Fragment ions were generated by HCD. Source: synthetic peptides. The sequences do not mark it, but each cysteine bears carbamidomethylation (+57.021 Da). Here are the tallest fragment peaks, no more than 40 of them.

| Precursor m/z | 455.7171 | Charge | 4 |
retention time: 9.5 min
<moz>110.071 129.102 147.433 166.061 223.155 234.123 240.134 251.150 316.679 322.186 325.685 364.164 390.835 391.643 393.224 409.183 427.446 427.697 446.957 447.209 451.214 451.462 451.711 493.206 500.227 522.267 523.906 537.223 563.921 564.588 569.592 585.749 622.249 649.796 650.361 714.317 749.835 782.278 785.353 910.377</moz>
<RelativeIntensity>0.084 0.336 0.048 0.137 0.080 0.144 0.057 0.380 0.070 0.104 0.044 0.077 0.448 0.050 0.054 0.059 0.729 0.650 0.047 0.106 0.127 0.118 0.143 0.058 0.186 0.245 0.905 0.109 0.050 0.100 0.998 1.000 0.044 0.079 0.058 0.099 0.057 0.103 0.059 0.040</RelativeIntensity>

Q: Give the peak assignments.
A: immonium H = 110.07, y1-H2O = 129.10, a2 = 223.16, b2 = 251.15, b6-H2O²⁺ = 316.68, b3 = 322.19, b6²⁺ = 325.69, y3 = 364.16, y9³⁺ = 390.84, y6²⁺ = 391.64, b4 = 393.22, internal HAAE = 409.18, y14⁴⁺ = 427.45, y14⁴⁺+i = 427.70, p-H2O⁴⁺ = 451.21, p-NH3⁴⁺ = 451.46, p-NH3⁴⁺+i = 451.71, y4 = 493.21, y12³⁺ = 500.23, b5 = 522.27, y13³⁺ = 523.91, y8²⁺ = 537.22, y14³⁺ = 569.59, y9²⁺ = 585.75, y5 = 622.25, y10²⁺ = 649.80, b6 = 650.36, y11²⁺ = 714.32, y12²⁺ = 749.84, y6 = 782.28, y13²⁺ = 785.35, y7 = 910.38

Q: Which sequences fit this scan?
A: IHAAEKPYKCEECGK
Est. probability: 99%